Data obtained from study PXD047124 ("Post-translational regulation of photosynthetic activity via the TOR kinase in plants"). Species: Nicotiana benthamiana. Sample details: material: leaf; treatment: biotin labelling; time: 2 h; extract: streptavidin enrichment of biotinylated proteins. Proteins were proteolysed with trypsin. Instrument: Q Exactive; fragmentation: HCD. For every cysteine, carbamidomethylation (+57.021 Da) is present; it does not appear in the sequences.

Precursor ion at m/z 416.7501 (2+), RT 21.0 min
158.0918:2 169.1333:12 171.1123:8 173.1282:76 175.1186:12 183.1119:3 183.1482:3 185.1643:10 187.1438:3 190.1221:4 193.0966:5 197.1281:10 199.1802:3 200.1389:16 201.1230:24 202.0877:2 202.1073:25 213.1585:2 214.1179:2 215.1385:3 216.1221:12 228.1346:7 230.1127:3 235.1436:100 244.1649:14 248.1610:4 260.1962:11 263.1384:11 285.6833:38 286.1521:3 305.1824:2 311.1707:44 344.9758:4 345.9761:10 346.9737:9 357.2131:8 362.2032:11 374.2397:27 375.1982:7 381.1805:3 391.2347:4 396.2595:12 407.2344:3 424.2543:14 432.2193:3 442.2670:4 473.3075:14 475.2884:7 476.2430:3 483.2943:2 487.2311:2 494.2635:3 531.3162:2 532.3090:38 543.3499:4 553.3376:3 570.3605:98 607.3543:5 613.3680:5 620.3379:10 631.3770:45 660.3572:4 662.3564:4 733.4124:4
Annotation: 235.1436 is a2, 260.1962 is y2, 263.1384 is b2, 285.6833 is y5^2+, 311.1707 is PVN internal, 357.2131 is y3-NH3, 374.2397 is y3, 424.2543 is PVNL internal, 473.3075 is y4, 553.3376 is y5-NH3, 570.3605 is y5
Shortlist: {"YVPVNLK": 0.90}
Molecular formula: C40H65N9O10 | Mass error: +0.2 ppm | Intensity explained: 44% | Backbone bonds with an ion: 4 of 6 | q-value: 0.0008 | Neutral mass: 831.486 Da | Residues whose order the peaks leave open: Y1-V2, L6-K7